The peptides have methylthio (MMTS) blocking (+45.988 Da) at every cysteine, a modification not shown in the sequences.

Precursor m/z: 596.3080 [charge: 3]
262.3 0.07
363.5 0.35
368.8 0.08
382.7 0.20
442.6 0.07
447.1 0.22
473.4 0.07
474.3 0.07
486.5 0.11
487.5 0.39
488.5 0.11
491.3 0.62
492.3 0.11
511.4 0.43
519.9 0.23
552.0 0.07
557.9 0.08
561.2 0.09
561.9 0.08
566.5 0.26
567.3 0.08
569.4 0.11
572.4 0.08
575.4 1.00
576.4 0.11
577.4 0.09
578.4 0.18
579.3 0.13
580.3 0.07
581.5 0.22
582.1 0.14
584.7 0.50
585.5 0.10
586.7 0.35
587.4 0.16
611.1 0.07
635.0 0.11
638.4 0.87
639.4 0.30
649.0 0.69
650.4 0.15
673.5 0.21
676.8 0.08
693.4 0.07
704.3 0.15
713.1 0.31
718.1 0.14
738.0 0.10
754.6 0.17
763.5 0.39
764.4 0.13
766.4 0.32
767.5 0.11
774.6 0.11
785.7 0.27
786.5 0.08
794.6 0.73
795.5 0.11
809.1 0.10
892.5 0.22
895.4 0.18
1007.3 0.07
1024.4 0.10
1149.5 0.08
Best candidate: AKLEHALEEQFQTSR - 99%
Mods: none
Chemical formula: C77H123N23O26
Calculated mass: 1785.9010 Da
Error: +0.7 ppm
Share of listed intensity explained: 58%
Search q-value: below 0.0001
Taxon: Bemisia tabaci
Stretches of unproven order: A1-K2, H5-A6, S14-R15
Ion assignments:
262.3	y2
447.1	b8(2+)
473.4	y4-H2O
491.3	y4
492.3	y4 iso1
511.4	b9(2+)
566.5	b10-H2O(2+)
569.4	y9(2+)
575.4	b10(2+)
638.4	y5
639.4	y5 iso1
649.0	b11(2+)
650.4	b6
673.5	y11(2+)
713.1	b12(2+)
738.0	y12(2+)
754.6	b13-H2O(2+)
763.5	b7 or b13(2+)
766.4	y6
767.5	y6 iso1
794.6	y13(2+)
892.5	b8
895.4	y7
1024.4	y8

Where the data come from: Sample from Bemisia tabaci. enzyme=trypsin. Mass spectrometer used: LTQ Orbitrap Velos. MS2 resolution: low (0.5 m/z tolerance).